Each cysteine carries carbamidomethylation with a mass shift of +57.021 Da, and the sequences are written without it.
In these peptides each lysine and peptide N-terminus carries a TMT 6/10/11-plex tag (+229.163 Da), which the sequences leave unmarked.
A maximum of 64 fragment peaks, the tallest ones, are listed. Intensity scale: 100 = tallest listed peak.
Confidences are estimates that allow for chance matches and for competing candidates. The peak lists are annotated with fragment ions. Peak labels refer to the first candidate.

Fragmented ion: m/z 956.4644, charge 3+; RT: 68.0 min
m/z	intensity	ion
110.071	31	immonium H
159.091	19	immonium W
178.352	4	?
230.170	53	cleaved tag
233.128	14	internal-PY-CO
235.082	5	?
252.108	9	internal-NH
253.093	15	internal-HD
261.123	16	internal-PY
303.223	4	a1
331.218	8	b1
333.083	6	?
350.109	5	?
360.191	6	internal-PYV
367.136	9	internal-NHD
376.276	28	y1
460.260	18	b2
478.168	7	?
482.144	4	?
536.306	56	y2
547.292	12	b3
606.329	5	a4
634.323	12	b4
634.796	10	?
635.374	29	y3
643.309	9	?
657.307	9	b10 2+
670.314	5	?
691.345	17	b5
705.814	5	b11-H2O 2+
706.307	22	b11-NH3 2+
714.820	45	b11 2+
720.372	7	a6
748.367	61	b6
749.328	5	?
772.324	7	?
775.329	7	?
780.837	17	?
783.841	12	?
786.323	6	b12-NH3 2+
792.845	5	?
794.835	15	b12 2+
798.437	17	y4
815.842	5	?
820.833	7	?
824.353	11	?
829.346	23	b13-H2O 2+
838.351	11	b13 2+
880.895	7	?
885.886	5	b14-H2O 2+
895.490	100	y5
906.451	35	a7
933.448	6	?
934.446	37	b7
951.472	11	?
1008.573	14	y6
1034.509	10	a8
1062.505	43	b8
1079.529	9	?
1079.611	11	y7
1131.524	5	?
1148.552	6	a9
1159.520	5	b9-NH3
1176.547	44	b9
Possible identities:
1) TESSGGWQNHDCSIALPYVCK - 99%
PTMs: only the fixed ones
Molecular formula: C118[13C]8H193N31[15N]2O39S2
Theoretical neutral mass: 2866.3784 Da
Matched intensity: 84%
Bonds covered: 20 of 20
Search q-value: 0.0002
Taxon: Mus musculus
Observed mass: 2866.371 Da
Order taken from the database: none

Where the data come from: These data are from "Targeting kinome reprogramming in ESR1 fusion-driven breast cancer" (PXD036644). Organisms in this study: Homo sapiens and Mus musculus. Recorded for this sample: material: patient-derived xenograft tumor; clinical group: ER-positive breast cancer; fraction: 04. Proteolysis was carried out with trypsin. For these measurements the instrument was LTQ Orbitrap and fragmentation was done by HCD.